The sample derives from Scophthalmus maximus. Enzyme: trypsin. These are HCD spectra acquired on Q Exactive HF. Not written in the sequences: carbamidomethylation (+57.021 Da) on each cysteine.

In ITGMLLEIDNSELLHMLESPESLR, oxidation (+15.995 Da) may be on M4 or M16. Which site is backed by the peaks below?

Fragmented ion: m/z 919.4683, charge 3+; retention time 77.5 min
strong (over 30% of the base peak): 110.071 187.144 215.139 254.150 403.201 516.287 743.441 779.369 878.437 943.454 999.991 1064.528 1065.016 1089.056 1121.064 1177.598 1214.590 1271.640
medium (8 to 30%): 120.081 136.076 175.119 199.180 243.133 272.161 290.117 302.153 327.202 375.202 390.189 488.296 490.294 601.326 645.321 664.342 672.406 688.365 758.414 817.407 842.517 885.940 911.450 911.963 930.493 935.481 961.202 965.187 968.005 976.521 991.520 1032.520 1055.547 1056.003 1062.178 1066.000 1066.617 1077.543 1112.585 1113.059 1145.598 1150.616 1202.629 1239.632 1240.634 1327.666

The modified residue is M16: ITGMLLEIDNSELLHM[Oxidation]LESPESLR. M16 accounts for y17++ at 999.991, y18++ at 1064.528 and y19++ at 1121.064, which M4 cannot do.

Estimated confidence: almost certain
Interpreted peaks: 175.12 y1, 601.33 y5, 688.37 y6, 817.41 y7, 930.49 y8, 1077.54 y9, 1214.59 y10, 1327.67 y11, 664.34 y11++, 885.94 y15++, 943.45 y16++, 999.99 y17++, 1064.53 y18++, 1121.06 y19++, 1177.60 y20++, 1271.64 y22++, 215.14 b2, 272.16 b3, 403.20 b4, 516.29 b5, 758.41 b7, 911.45 y16-CH4SO++, 1032.52 y18-CH4SO++, 1056.00 y18-NH3++, 1089.06 y19-CH4SO++, 1145.60 y20-CH4SO++, 1239.63 y22-CH4SO++, 254.15 b3-H2O, 187.14 a2, 243.13 internal LE, 290.12 internal TGM, 302.15 internal GML, 110.07 immonium H